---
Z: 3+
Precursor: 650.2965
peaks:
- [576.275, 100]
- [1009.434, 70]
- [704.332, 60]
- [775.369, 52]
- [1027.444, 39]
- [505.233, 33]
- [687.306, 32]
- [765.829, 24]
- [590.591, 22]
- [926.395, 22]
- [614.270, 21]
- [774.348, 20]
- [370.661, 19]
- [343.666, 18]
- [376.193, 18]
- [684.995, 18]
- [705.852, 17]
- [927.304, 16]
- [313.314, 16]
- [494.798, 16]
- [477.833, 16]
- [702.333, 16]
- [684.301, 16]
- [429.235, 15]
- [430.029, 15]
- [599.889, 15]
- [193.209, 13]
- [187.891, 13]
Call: TTQSHEQGGTFAQAESNR
Confidence: high
Calculated mass: 1947.8671 Da
Precursor mass error: +0.3 ppm
Cleavages seen: 8 of 17
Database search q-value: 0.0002
From protein: J protein JJJ2 (JJJ2, P46997)
Protein positions: 449-466
Assigned peaks: y5+ = 576.28, b10-H2O+ = 1009.43, y6+ = 704.33, y7+ = 775.37, b10+ = 1027.44, y4+ = 505.23, b13++ = 687.31, b9+ = 926.40, b12-H2O++ = 614.27, y6-H2O++ = 343.67, y3+ = 376.19, b6+ = 684.30

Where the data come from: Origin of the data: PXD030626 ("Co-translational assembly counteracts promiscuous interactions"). Source organism: Saccharomyces cerevisiae. Recorded for this sample: material: affinity pull-down eluate. Proteins were subjected to digestion with trypsin. Instrument = Orbitrap Fusion Lumos. Fragments with a clear isotope pattern were recalculated as singly charged ions.